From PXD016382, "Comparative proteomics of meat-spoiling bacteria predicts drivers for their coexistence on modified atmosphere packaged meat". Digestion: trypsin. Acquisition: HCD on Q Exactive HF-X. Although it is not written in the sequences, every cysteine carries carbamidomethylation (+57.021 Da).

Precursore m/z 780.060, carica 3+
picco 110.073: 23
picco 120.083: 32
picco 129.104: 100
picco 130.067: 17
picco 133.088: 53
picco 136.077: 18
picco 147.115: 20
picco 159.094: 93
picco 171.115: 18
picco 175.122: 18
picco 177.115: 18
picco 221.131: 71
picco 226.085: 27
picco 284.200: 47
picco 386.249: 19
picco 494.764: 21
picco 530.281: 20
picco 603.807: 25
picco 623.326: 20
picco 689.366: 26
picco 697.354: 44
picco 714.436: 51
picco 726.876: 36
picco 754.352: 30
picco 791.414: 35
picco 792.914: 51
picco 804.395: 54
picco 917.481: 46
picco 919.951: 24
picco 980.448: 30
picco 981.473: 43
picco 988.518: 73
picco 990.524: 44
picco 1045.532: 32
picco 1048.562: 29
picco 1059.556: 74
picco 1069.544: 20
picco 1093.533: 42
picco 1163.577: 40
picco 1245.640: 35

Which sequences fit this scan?
TFKDFDPELWAAIDQEKER
Assignment confidence: confident, 99%

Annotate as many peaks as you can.
m/z 175.122: y1
m/z 689.366: y5
m/z 804.395: y6
m/z 917.481: y7
m/z 988.518: y8
m/z 494.764: y8++
m/z 1059.556: y9
m/z 530.281: y9++
m/z 1245.640: y10
m/z 623.326: y10++
m/z 792.914: y13++
m/z 981.473: y16++
m/z 1045.532: y17++
m/z 697.354: y17+++
m/z 754.352: b6
m/z 980.448: b8
m/z 1093.533: b9
m/z 221.131: a2
m/z 120.083: Imm-F
m/z 159.094: Imm-W